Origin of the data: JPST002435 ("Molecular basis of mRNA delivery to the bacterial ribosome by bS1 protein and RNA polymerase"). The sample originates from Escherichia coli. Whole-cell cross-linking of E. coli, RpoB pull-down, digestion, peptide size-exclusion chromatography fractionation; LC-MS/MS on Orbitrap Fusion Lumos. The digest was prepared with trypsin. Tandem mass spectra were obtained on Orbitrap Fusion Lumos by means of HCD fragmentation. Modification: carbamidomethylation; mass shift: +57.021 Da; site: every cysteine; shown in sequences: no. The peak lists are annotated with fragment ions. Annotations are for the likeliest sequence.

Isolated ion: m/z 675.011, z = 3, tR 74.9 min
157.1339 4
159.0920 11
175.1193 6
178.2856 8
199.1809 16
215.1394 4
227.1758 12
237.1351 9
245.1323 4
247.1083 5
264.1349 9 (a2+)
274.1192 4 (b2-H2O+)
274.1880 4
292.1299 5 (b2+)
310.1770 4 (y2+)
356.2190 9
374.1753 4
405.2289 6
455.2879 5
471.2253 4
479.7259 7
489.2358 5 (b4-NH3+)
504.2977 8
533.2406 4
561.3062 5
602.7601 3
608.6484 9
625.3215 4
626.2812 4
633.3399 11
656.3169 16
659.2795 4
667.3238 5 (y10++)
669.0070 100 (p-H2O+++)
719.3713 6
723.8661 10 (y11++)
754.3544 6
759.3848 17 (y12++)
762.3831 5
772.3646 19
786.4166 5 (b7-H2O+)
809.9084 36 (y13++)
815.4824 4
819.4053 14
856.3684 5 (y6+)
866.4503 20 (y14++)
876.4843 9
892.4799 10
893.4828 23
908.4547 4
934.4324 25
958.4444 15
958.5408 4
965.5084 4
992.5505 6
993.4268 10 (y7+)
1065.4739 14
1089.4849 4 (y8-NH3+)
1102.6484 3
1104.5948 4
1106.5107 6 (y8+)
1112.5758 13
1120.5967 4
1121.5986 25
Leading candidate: QYITALNIIHYMHDKY
Chance of being right: 0.99
Mods: none; Elemental formula: C94H139N23O25S; Theoretical neutral mass: 2022.0033 Da; Matched intensity: 38%; Bond coverage: 9 of 15; Protein match: Formate acetyltransferase 1 (pflB, P09373); Species: Escherichia coli; Neutral mass: 2022.011 Da; Cleavage: one end was not made by the enzyme